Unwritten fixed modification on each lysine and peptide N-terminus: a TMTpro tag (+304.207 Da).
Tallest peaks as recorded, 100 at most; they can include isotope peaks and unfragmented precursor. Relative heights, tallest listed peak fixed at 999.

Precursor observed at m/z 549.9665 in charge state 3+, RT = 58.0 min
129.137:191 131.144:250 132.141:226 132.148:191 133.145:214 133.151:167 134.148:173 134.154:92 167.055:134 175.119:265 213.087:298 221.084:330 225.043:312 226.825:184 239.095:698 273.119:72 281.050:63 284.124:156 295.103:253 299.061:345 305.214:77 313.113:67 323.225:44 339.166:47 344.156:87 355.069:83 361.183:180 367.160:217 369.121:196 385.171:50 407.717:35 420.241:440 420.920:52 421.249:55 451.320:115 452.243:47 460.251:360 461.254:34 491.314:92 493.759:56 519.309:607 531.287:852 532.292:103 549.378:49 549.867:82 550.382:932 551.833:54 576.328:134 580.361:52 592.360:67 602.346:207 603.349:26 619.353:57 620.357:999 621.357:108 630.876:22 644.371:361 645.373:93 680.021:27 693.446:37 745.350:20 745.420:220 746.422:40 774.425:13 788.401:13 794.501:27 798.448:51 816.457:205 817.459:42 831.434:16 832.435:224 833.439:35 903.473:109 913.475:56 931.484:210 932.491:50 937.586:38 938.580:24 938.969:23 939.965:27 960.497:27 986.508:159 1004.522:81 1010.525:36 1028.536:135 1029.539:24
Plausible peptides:
  DVTPDATLAVADR - 99%
Calculated monoisotopic mass: 1646.8800 Da
Bond coverage: 11 of 12
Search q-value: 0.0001
Order not fixed by the main ion series: A11-D12
Fragment assignments:
y1 175.12
y3 361.18
y4 460.25
y5 531.29
y6 644.37
y7 745.42
y8 816.46
y9 931.48
y10 1028.54
b1 420.24
b2 519.31
b3 620.36
b5 832.44
b6 903.47
b7 1004.52
y2-NH3 273.12
y3-NH3 344.16
y8-H2O 798.45
y9-H2O 913.48
y10-H2O 1010.53
b3-H2O 602.35
b7-H2O 986.51
a2 491.31
a3 592.36
int(PD) 213.09
int(PDA) 284.12
int(TPDA) 385.17
whole tag 305.21
tag reporter 129.14
tag reporter 131.14
tag reporter 132.14
tag reporter 132.15
tag reporter 133.15
tag reporter 133.15
tag reporter 134.15
tag reporter 134.15
y4 isotope 461.25
y5 isotope 532.29
b3-H2O isotope 603.35
b3 isotope 621.36
y6 isotope 645.37
y7 isotope 746.42
y8 isotope 817.46
b5 isotope 833.44
y9 isotope 932.49
y10 isotope 1029.54

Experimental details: The proteins had been digested by trypsin. Tandem mass spectra were obtained on Orbitrap Fusion Lumos.